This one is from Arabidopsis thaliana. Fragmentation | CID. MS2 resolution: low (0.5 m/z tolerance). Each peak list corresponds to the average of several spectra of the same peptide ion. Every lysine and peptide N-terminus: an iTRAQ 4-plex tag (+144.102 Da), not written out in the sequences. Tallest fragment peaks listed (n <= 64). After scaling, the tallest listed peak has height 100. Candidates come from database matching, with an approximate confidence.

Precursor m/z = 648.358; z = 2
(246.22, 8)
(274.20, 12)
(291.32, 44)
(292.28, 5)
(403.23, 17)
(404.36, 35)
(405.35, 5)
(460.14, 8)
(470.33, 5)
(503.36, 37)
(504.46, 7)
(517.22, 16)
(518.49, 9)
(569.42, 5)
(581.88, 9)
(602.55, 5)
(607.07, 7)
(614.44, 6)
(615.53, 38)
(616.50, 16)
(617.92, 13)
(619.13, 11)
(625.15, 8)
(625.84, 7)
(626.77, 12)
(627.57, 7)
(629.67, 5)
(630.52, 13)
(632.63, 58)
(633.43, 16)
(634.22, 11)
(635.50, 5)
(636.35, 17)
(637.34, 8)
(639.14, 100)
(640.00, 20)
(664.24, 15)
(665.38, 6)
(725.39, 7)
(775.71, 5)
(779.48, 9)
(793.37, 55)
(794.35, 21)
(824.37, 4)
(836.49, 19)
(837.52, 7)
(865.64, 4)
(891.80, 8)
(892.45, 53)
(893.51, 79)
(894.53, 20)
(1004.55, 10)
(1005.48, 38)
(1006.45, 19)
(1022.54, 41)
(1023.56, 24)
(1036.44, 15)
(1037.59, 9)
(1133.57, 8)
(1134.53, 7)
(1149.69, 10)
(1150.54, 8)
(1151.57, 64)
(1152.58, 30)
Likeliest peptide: EEGGFEVIK
Confidence: 0.99
Modified residues: only the fixed ones; Matched intensity: 61%; Bonds covered: 8 of 8; Species: Arabidopsis thaliana
Fragment matches: {"291.32": "y1", "404.36": "y2", "503.36": "y3", "779.48": "y5", "836.49": "y6", "893.51": "y7", "1022.54": "y8", "403.23": "b2", "460.14": "b3", "517.22": "b4", "664.24": "b5", "793.37": "b6", "892.45": "b7", "1005.48": "b8", "614.44": "y4-H2O", "1004.55": "y8-H2O", "246.22": "a1", "636.35": "a5", "274.20": "b1 or y1-NH3", "639.14": "parent-H2O++", "405.35": "y2 isotope", "504.46": "y3 isotope", "665.38": "b5 isotope", "794.35": "b6 isotope", "837.52": "y6 isotope", "894.53": "y7 isotope", "1006.45": "b8 isotope", "1023.56": "y8 isotope"}